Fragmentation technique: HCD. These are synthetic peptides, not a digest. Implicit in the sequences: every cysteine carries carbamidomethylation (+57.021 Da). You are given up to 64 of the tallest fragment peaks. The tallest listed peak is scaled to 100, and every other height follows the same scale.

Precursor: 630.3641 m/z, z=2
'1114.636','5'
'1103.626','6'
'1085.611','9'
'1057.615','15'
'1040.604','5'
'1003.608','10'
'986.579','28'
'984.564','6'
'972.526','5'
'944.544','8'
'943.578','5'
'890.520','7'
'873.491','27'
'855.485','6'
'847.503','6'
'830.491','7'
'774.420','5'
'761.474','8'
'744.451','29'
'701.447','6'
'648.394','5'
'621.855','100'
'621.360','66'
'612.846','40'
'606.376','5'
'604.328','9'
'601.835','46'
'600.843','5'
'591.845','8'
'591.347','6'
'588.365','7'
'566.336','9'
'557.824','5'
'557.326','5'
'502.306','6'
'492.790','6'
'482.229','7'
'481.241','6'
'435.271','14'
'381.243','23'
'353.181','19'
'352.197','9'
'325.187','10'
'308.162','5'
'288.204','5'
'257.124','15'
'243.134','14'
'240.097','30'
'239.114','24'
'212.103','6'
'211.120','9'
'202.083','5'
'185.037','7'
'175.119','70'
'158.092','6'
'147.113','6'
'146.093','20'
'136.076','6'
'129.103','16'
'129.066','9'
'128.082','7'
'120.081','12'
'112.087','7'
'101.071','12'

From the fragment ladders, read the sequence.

From precursor m/z 630.3641 and charge 2+, the neutral mass comes to 1258.714 Da.

y-ion ladder, read starting at the C-terminus, from H2O plus a proton (19.018):
y1 175.119: +156.101 = R
y2 288.204: +113.085 = L/I
y3 435.271: +147.067 = F
y5 648.394: +213.123 = a gap that may be G + R, or N + V (this step gives no order)
y6 761.474: +113.080 = L/I
y7 890.520: +129.046 = E
y8 1003.608: +113.088 = L/I
Whole peptide (MH+) minus the last y ion: 256.11 = possibly Q + Q

In the b series, reading runs from the N-terminus and begins at a proton (1.007):
b2 257.124: +256.117 = possibly Q + Q
b? 972.526: +715.402 = an unresolved gap
b? 1085.611: +113.085 = L/I
From the last b ion to the whole peptide (MH+, less water): 156.10 = R

Together the steps give <256.117>LEL<213.123>FLR, with each open stretch written as its mass. Each L may be isoleucine.

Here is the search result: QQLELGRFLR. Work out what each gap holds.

256.117 = QQ (calculated 256.117)
213.123 = GR (calculated 213.123)
Calculated mass 1258.715 Da; observed 1258.714 Da.

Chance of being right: 99%
Peaks accounted for:
a1: 101.071
imm. R-NH3: 112.087
imm. F: 120.081
y1-NH3: 158.092
y1: 175.119
b2-H2O: 239.114
b2-NH3: 240.097
internal LE: 243.134
b2: 257.124
y2: 288.204
b3-H2O: 352.197
b3-NH3: 353.181
y6^2: 381.243
y3: 435.271
b4-H2O: 481.241
b4-NH3: 482.229
y8^2: 502.306
y9-H2O^2: 557.326
y9-NH3^2: 557.824
y9^2: 566.336
p-H2O^2: 621.360
p-NH3^2: 621.855
y5: 648.394
y6-NH3: 744.451
y6: 761.474
y7-NH3: 873.491
y7: 890.520
b8: 972.526
y8-NH3: 986.579
y8: 1003.608
a9: 1057.615
b9: 1085.611
y9-NH3: 1114.636